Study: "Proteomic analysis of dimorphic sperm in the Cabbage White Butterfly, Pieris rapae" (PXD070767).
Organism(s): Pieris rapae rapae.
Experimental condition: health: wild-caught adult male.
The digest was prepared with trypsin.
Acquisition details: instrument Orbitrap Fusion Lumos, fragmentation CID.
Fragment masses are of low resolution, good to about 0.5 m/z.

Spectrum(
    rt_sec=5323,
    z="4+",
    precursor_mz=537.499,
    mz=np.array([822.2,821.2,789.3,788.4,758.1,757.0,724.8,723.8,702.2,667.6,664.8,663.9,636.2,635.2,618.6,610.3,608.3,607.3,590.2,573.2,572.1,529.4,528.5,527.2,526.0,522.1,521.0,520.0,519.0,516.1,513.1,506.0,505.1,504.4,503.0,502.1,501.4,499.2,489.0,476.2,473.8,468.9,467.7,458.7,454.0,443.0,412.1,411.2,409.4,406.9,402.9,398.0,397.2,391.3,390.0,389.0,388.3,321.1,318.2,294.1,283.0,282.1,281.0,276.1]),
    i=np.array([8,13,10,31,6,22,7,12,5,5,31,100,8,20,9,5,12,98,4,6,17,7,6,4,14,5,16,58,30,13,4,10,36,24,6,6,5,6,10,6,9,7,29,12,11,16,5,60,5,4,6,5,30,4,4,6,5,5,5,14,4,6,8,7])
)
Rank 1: FKDDEWLFHDLEYDFK [high]
Mods: none
Molecular formula: C103H135N21O30
Calculated monoisotopic mass: 2145.9684 Da
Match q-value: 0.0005
Stretches of unproven order: F1-E5, F8-L11, Y13-D14, F15-K16
Fragment ions:
  294.1 y2
  411.2 b6^2
  443.0 y10^3
  467.7 b7^2
  489.0 b4-NH3
  505.1 y11^3
  526.0 b12^3
  572.1 y4
  573.2 y4+i
  607.3 y9^2
  635.2 b5
  636.2 b5+i
  663.9 y10^2
  723.8 b11^2
  757.0 y11^2
  788.4 b12^2
  821.2 b6 or y12^2